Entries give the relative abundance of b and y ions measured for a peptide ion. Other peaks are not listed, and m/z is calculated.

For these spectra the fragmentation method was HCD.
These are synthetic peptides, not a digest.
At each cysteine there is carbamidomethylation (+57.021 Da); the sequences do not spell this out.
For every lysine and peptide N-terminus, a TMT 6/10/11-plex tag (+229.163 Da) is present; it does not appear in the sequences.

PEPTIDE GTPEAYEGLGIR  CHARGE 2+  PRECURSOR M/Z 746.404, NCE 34
175.119/0.750 y1; 287.192/0.370 b1; 288.203/0.050 y2; 345.224/0.100 y3; 388.239/1.000 b2; 458.309/0.060 y4;
515.330/0.850 y5; 552.788/0.060 y10++; 603.312/0.020 y11++; 614.335/0.410 b4; 644.373/0.070 y6; 685.372/0.510 b5;
807.436/0.110 y7; 848.435/0.260 b6; 878.473/0.370 y8; 977.478/0.360 b7; 1007.516/0.090 y9; 1034.499/0.300 b8;
1104.568/0.830 y10; 1147.583/0.110 b9; 1204.605/0.180 b10; 1205.616/0.190 y11; 1317.689/0.110 b11

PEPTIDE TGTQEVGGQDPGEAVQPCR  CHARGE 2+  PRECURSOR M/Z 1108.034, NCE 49
175.119/0.714 y1; 331.218/0.684 b1; 335.150/0.092 y2; 388.239/0.531 b2; 432.202/0.633 y3; 489.287/0.786 b3;
560.261/0.102 y4; 617.346/0.775 b4; 659.329/0.082 y5; 730.366/0.306 y6; 746.388/0.949 b5; 845.457/0.204 b6;
859.409/0.031 y7; 902.478/0.143 b7; 916.431/0.051 y8; 959.500/0.071 b8; 1013.483/1.000 y9; 1087.558/0.051 b9;
1202.585/0.122 b10

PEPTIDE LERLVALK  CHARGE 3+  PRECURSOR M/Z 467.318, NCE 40
314.703/0.380 b3++; 343.254/0.260 b1; 371.245/0.070 b4++; 376.276/1.000 y1; 420.779/0.100 b5++; 456.297/0.120 b6++;
464.829/0.110 y6++; 472.297/0.290 b2; 489.360/0.440 y2; 512.839/0.090 b7++; 529.350/0.040 y7++; 560.397/0.600 y3;
628.398/0.040 b3; 659.465/0.250 y4; 772.549/0.090 y5; 840.550/0.070 b5; 911.588/0.080 b6; 1024.672/0.040 b7

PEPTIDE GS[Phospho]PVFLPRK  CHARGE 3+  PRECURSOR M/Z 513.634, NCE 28
287.192/0.040 b1; 315.218/0.090 y3++; 371.760/0.270 y4++; 376.276/0.050 y1; 445.295/0.230 y5++; 454.190/0.280 b2;
543.355/1.000 y7++; 650.311/0.100 b4; 797.380/0.090 b5